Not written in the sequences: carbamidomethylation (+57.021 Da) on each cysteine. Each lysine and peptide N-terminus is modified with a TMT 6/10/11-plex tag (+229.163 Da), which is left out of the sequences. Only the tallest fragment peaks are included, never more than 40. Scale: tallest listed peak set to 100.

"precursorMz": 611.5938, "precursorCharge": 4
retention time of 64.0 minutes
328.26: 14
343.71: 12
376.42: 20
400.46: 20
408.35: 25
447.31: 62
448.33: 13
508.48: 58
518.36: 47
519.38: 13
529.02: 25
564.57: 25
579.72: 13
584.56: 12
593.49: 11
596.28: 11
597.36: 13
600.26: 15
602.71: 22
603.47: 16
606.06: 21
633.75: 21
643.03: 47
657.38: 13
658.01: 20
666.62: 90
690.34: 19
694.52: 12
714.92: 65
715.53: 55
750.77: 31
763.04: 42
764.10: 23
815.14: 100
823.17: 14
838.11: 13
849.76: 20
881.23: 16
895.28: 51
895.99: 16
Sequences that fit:
#1 KVLTGVAGEDAECHAAK [99%]
Modifications: only the fixed ones
Chemical formula: C97[13C]12H182N25[15N]3O32S
Theoretical neutral mass: 2442.3509 Da
Explained intensity: 68%
Backbone bonds with an ion: 12 of 16
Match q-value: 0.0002
Neutral mass: 2442.346 Da
Peak identities: 328.26 [y4(2+)], 343.71 [b2(2+)], 376.42 [y1], 400.46 [b3(2+)], 408.35 [y5(2+)], 447.31 [y2], 448.33 [y2 iso1], 508.48 [y7(2+)], 518.36 [y3], 519.38 [y3 iso1], 529.02 [b6(2+)], 564.57 [b7(2+)], 643.03 [b14(3+)], 657.38 [b9(2+)], 666.62 [b15(3+)], 690.34 [b16(3+)], 694.52 [y11(2+)], 714.92 [b10(2+)], 750.77 [b11(2+)], 815.14 [b12(2+)], 823.17 [y14(2+)], 895.28 [b13(2+)]

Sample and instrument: The biological material was derived from Homo sapiens. The digest was prepared with trypsin. Fragmentation was carried out by CID, with Orbitrap Fusion Lumos as the instrument. Fragment m/z values are accurate only to about 0.5.